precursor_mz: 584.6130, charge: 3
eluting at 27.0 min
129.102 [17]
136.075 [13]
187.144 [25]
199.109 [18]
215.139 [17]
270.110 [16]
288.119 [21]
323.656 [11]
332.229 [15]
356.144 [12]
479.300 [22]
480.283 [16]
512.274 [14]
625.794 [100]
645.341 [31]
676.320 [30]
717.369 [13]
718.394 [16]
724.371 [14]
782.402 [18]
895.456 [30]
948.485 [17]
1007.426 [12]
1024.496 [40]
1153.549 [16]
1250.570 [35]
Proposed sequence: ADTLTPEEC[+57.0215]QQFK[+57.0215]K (75%)
Observed mass: 1750.817 Da
Ions assigned: 129.10 y1-H2O | 187.14 internal TL-CO | 199.11 internal TP | 215.14 internal TL | 270.11 b3-H2O | 288.12 b3 | 332.23 y2 | 356.14 internal PEE | 479.30 y3 | 625.79 y9++ | 676.32 y10++ | 718.39 y5-NH3 | 895.46 y6 | 1024.50 y7 | 1153.55 y8 | 1250.57 y9

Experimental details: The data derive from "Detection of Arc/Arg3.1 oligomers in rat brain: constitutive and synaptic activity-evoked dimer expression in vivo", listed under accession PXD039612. Sample origin: Rattus norvegicus. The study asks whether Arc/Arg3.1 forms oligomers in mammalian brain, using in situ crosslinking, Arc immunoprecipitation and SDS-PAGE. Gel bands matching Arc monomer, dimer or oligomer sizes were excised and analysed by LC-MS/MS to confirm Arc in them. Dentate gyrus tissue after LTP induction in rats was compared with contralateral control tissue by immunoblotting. Proteolytic enzyme: trypsin. The mass spectrometer used was Orbitrap Exploris 480, with HCD as the fragmentation method.